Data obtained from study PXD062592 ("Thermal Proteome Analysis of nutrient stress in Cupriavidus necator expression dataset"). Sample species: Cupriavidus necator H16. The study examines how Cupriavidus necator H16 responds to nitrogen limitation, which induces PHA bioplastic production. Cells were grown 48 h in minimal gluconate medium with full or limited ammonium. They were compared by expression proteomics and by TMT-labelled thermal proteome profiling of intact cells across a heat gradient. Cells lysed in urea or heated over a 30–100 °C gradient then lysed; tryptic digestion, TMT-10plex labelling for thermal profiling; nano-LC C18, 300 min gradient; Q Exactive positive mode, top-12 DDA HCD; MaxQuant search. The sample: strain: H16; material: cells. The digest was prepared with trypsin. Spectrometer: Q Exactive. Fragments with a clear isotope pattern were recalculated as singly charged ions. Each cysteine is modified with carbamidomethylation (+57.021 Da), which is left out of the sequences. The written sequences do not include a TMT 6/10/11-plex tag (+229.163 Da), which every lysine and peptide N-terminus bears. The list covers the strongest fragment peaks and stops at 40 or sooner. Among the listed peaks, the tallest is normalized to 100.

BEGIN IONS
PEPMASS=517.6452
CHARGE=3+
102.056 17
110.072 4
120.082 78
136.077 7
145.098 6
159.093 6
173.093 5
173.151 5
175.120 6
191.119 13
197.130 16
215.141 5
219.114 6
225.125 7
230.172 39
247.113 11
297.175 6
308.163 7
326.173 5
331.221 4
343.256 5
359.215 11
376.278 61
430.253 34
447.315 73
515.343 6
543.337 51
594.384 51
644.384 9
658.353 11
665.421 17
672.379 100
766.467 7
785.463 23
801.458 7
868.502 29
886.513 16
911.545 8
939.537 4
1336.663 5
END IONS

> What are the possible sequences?
EAIELTAFAK
Confidence: 99%

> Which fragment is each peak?
672.379 b4, 120.082 F immonium, 447.315 y2, 376.278 y1, 594.384 y3, 543.337 b3, 230.172 whole tag, 430.253 b2, 868.502 b6-H2O, 785.463 b5, 665.421 y4, 102.056 E immonium, 886.513 b6, 197.130 int. LT-H2O, 191.119 int. AF-CO, 359.215 b1, 644.384 a4, 766.467 y5, 145.098 int. TA-CO, 515.343 a3, 219.114 int. AF, 215.141 int. LT, 173.093 int. TA, 939.537 b7-H2O, 331.221 a1

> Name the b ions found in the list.
b1, b2, b3, b4, b5 and b6.

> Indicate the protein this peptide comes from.
4-hydroxy-tetrahydrodipicolinate synthase (dapA, Q0KCC6), residues 86 to 95.

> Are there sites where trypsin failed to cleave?
None.

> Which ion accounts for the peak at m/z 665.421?
m/z: 665.421 | Ion: y4 | Description: the last 4 residues (AFAK), charge 1+